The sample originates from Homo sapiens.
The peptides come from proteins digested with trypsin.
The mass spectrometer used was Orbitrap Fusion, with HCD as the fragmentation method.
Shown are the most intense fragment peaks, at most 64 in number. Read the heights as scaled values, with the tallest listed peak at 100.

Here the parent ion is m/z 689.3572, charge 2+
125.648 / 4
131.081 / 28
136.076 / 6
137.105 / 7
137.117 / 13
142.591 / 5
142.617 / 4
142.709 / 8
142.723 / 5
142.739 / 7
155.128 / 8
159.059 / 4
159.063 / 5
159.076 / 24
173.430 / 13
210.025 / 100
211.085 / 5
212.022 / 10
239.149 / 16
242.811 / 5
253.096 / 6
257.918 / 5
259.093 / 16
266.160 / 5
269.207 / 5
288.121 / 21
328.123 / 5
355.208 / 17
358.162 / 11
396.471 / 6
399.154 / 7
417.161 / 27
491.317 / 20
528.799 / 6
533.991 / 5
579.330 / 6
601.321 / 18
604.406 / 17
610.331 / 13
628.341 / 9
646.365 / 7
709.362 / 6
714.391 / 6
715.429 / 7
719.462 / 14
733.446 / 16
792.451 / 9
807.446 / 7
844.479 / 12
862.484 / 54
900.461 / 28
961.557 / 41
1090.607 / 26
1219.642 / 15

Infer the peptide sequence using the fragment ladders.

Precursor (2+) at m/z 689.3572: neutral mass 1376.700 Da.

Reading the y ions from the C-terminus, with water plus a proton (19.018) as the start:
y1 155.128: +136.110 = K(+8.01)
y3 355.208: +200.080 = possibly A + E (order not shown)
y4 491.317: +136.109 = K(+8.01)
y5 604.406: +113.089 = L/I
y6 733.446: +129.040 = E
y7 862.484: +129.038 = E
y8 961.557: +99.073 = V
y9 1090.607: +129.050 = E
y10 1219.642: +129.035 = E
Step from the final y ion to the whole peptide (MH+): 158.07 = possibly A + S, or G + T (order not shown)

The b series goes from the N-terminus, and its starting value is a proton (1.007):
b2 159.076: +158.069 = possibly A + S, or G + T (order not shown)
b3 288.121: +129.045 = E
b4 417.161: +129.040 = E

Partial sequence: {158.069}EEVEELK(+8){200.080}K(+8). Each L may be isoleucine.

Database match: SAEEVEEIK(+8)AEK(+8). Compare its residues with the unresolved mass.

158.069: SA, 158.069 by calculation
200.080: AE, 200.080 by calculation
Its calculated mass is 1376.701 Da, and the precursor gives 1376.700.

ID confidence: very strong
Marked peaks: 155.128 -> y1, 355.208 -> y3, 491.317 -> y4, 604.406 -> y5, 733.446 -> y6, 862.484 -> y7, 961.557 -> y8, 1090.607 -> y9, 1219.642 -> y10, 610.331 -> y10^2, 159.076 -> b2, 288.121 -> b3, 417.161 -> b4, 137.117 -> y1-H2O, 266.160 -> y2-H2O, 715.429 -> y6-H2O, 844.479 -> y7-H2O, 601.321 -> y10-H2O^2, 399.154 -> b4-H2O, 131.081 -> a2, 259.093 -> int. EE, 358.162 -> int. EEV